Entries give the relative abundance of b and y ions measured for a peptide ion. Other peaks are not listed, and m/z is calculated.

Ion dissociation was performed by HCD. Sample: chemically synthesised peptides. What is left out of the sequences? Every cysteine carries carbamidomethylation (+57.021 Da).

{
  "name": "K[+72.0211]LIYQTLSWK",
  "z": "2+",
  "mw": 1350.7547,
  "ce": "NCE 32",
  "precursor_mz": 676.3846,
  "mz": [1151.6459,1038.5619,932.5452,925.4778,819.4611,762.4145,718.4134,634.3559,590.3548,533.3082,463.2425,427.2915,420.2242,359.7103,333.1921,314.2074,147.1128],
  "intensity": [22,86,1,67,4,27,3,28,3,14,2,49,40,1,21,100,25],
  "ion": ["y9","y8","b7","y7","b6","y6","b5","y5","b4","y4","y7^2","b3","y3","b5^2","y2","b2","y1"]
}

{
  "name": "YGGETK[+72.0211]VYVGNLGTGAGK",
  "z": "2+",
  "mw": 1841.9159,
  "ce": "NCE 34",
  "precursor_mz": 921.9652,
  "mz": [1436.7744,1335.7267,1135.6106,1036.5422,970.4517,873.4789,807.3883,774.4105,717.3890,708.3199,603.3461,508.2038,490.2620,433.2405,407.1561,332.1928,278.1135,275.1714,221.0921,204.1343,147.1128],
  "intensity": [10,15,55,100,3,48,12,81,11,14,22,8,51,22,14,27,19,10,11,16,8],
  "ion": ["y14","y13","y12","y11","b8","y10","b7","y9","y8","b6","y7","b5","y6","y5","b4","y4","b3","y3","b2","y2","y1"]
}

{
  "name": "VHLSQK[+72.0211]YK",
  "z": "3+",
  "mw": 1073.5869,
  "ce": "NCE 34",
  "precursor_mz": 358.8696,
  "mz": [565.3093,510.2922,437.2507,350.2187,310.1761,237.1346,147.1128],
  "intensity": [3,17,6,47,46,100,34],
  "ion": ["b5","y3","b4","b3","y2","b2","y1"]
}

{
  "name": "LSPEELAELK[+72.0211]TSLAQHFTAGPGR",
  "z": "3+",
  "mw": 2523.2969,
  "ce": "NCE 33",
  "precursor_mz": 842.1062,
  "mz": [1655.8864,1542.8024,1342.6863,1241.6385,1162.5977,1154.6066,1114.0713,1049.5500,1041.5225,985.0287,982.5092,970.4854,928.4867,892.9681,869.4251,842.4268,828.4468,771.9048,705.3679,671.8467,621.3229,558.2994,556.2613,521.2649,457.2518,421.7170,386.2146,353.1876,329.1932,201.1234,175.1190],
  "intensity": [8,27,64,54,32,23,22,46,67,46,12,47,100,50,7,72,59,55,57,40,13,45,12,16,22,27,35,4,14,24,25],
  "ion": ["y15","y14","y13","y12","y21^2","y11","y20^2","y19^2","y10","y18^2","b9","y9","y17^2","y16^2","b8","y8","y15^2","y14^2","y7","y13^2","y12^2","y6","b5","y10^2","y5","y8^2","y4","y7^2","y3","b2","y1"]
}

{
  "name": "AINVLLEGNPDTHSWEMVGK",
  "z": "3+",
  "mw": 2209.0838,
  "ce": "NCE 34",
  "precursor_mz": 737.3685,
  "mz": [1699.7744,1586.6904,1457.6478,1400.6263,1286.5834,1189.5306,1074.5037,1013.4886,973.4560,956.4671,906.9329,850.3909,836.3971,793.8488,753.4505,749.3651,729.3275,700.8168,643.7953,624.4079,595.2690,563.2858,537.7555,511.3239,487.2317,434.2432,398.2398,303.2027,299.1714,282.1465,204.1343,185.1284,152.1050,147.1128],
  "intensity": [4,6,8,4,46,6,18,2,16,3,11,14,23,16,1,10,12,4,33,2,3,9,5,12,3,17,41,21,100,2,63,41,1,16],
  "ion": ["y15","y14","y13","y12","y11","y10","y9","y18^2","y8","y17^2","y16^2","y15^2","y7","y14^2","b7","y6","y13^2","y12^2","y11^2","b6","y10^2","y5","y9^2","b5","y8^2","y4","b4","y3","b3","y5^2","y2","b2","y3^2","y1"]
}

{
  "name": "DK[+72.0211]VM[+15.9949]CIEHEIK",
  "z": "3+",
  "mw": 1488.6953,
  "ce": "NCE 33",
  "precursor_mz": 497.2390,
  "mz": [835.3688,768.4250,655.3409,526.2984,415.2187,316.1503,260.1969,147.1128],
  "intensity": [100,17,28,21,14,43,26,71],
  "ion": ["b6","y6","y5","y4","b3","b2","y2","y1"]
}

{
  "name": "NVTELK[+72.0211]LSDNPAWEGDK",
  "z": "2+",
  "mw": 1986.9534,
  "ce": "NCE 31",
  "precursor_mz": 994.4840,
  "mz": [1774.8494,1673.8018,1544.7592,1431.6750,1283.6478,1231.5590,1186.5950,1118.4749,1031.4429,957.5251,921.4312,916.4159,870.4931,835.4070,802.3730,772.8832,757.4091,716.3412,705.3203,642.3275,634.2831,616.2831,557.2930,448.2038,444.2089,319.1612,315.1663,262.1397,214.1186,147.1128],
  "intensity": [12,3,12,50,1,71,3,100,32,1,1,30,14,2,67,5,16,7,8,2,43,5,40,50,46,53,18,13,75,26],
  "ion": ["y15","y14","y13","y12","b11","y11","b10","y10","y9","b8","b16^2","y8","b7","b14^2","y7","y13^2","b6","y12^2","y6","b11^2","y5","y11^2","b5","y4","b4","y3","b3","y2","b2","y1"]
}

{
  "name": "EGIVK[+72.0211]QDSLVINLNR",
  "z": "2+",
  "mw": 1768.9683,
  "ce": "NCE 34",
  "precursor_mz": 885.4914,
  "mz": [1470.8275,1371.7590,1171.6429,1043.5844,928.5574,841.5254,728.4413,629.3729,599.3399,516.2889,402.2459,399.2238,300.1554,289.1619,187.0713,175.1190],
  "intensity": [18,75,100,74,52,15,31,35,6,34,13,5,44,9,24,35],
  "ion": ["y12","y11","y10","y9","y8","y7","y6","y5","b5","y4","y3","b4","b3","y2","b2","y1"]
}

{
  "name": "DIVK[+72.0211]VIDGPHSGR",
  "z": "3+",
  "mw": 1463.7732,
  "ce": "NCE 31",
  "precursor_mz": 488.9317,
  "mz": [937.4850,855.4822,838.4166,725.3325,627.3712,618.8384,610.3056,569.3042,553.2841,528.3028,505.2819,469.2462,456.2314,419.7119,363.1699,328.1867,319.1725,314.1892,305.6564,277.1457,232.1404,229.1183,228.6193,175.1190],
  "intensity": [59,1,67,57,7,19,84,56,19,19,6,58,11,37,29,23,28,2,36,27,14,100,6,29],
  "ion": ["y9","b7","y8","y7","b5","y11^2","y6","y10^2","y5","b4","b9^2","y9^2","y4","y8^2","y7^2","b3","y3","b5^2","y6^2","y5^2","y2","b2","y4^2","y1"]
}

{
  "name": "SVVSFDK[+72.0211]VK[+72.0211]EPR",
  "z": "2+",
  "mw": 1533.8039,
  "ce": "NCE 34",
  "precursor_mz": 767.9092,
  "mz": [1348.7107,1249.6423,1162.6102,1015.5419,900.5149,835.4196,724.3932,700.3988,601.3304,581.8088,508.2746,450.7611,401.2143,373.2082,286.1761,272.1717,187.1077,175.1190],
  "intensity": [30,100,45,68,41,1,3,38,48,2,1,2,23,6,16,69,83,12],
  "ion": ["y10","y9","y8","y7","y6","b7","y11^2","y5","y4","y8^2","y7^2","y6^2","y3","b4","b3","y2","b2","y1"]
}

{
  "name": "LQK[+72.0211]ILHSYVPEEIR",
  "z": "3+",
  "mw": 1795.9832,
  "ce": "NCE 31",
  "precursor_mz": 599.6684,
  "mz": [1355.7318,1242.6477,1154.6569,1129.5636,1055.5884,992.5048,905.4727,892.5251,842.4568,805.4930,778.4276,755.4010,742.4094,678.3695,668.4341,643.3409,621.8275,565.2855,555.3501,546.2882,528.2979,446.7662,442.2660,417.2456,403.2502,371.7083,322.1741,288.2030,242.1499,209.1264],
  "intensity": [1,3,4,21,6,51,23,2,20,1,29,1,17,12,2,100,12,14,4,5,8,5,14,6,7,4,19,34,33,29],
  "ion": ["y11","y10","b9","y9","b8","y8","y7","b7","y13^2","b6","y12^2","b12^2","y6","y11^2","b5","y5","y10^2","y9^2","b4","y4","b8^2","b7^2","b3","y3","b6^2","y6^2","y5^2","y2","b2","y3^2"]
}